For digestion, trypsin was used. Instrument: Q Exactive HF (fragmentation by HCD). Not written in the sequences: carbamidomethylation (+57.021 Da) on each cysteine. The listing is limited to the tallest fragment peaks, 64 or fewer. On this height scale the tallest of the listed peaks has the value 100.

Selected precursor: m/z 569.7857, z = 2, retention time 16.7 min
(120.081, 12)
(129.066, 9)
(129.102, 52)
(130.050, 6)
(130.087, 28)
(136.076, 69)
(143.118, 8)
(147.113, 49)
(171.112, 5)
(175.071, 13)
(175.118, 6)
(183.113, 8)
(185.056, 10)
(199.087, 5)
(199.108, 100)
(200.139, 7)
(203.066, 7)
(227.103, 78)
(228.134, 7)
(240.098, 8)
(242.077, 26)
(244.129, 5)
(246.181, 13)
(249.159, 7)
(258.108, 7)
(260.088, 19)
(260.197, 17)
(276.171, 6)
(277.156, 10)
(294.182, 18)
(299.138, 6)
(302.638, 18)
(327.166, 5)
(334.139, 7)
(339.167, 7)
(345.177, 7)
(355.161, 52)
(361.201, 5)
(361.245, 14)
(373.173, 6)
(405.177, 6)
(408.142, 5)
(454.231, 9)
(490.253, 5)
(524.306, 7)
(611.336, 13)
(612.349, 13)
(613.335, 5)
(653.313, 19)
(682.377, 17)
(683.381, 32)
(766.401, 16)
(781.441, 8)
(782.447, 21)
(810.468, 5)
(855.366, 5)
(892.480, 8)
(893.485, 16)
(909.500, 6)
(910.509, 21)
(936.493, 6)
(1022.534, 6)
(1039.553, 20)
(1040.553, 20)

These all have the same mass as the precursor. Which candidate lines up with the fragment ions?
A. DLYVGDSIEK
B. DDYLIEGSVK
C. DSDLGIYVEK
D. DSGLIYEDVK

It's D: DSGLIYEDVK. A count of matched b and y ions gives 1 for A, 2 for B, 3 for C and 11 for D.

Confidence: firm
Peak assignments: 147.113 is y1, 246.181 is y2, 361.201 is y3, 490.253 is y4, 653.313 is y5, 327.166 is y5^2+, 766.401 is y6, 936.493 is y8, 203.066 is b2, 260.088 is b3, 373.173 is b4, 129.102 is y1-H2O, 130.087 is y1-NH3, 185.056 is b2-H2O, 242.077 is b3-H2O, 355.161 is b4-H2O, 175.071 is a2, 345.177 is a4, 408.142 is internal YED, 136.076 is Imm-Y